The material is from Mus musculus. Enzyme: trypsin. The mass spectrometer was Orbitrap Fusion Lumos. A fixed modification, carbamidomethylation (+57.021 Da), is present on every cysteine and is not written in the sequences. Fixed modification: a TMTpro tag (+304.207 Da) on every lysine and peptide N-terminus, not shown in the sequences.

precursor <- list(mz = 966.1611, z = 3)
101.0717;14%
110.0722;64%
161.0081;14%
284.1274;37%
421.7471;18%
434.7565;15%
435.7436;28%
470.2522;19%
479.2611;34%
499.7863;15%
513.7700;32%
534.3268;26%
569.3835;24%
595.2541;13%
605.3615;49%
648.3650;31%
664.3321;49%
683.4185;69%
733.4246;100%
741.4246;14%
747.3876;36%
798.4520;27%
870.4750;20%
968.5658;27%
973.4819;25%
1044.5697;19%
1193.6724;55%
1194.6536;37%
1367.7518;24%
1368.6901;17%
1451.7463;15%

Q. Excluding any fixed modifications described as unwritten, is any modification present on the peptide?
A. No, nothing to report.

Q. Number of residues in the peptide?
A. 25 residues long.

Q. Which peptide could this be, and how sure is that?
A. TQAQHSSPGEMASSPQGLDNPALLR
Confidence: firm
Other contenders: nothing close

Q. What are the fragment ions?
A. 101.0717 (immonium Q); 110.0722 (immonium H); 284.1274 (internal-PGE); 435.7436 (b5++); 470.2522 (b6-H2O++); 479.2611 (b6++); 513.7700 (b7-H2O++); 534.3268 (b2); 569.3835 (y5); 605.3615 (b3); 664.3321 (b10++); 683.4185 (y6); 733.4246 (b4); 798.4520 (y7); 870.4750 (b5); 968.5658 (y9); 1193.6724 (y11); 1367.7518 (y13)

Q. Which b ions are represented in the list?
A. b2, b3, b4, b5, b6 and b10.

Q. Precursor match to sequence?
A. The calculated value is m/z 966.1563, and the resulting error is +5.0 ppm.

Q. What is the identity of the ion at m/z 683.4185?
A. Assignment for m/z 683.4185: y6, i.e. the last 6 residues (NPALLR), charge 1+.

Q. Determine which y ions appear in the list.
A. y5, y6, y7, y9, y11 and y13.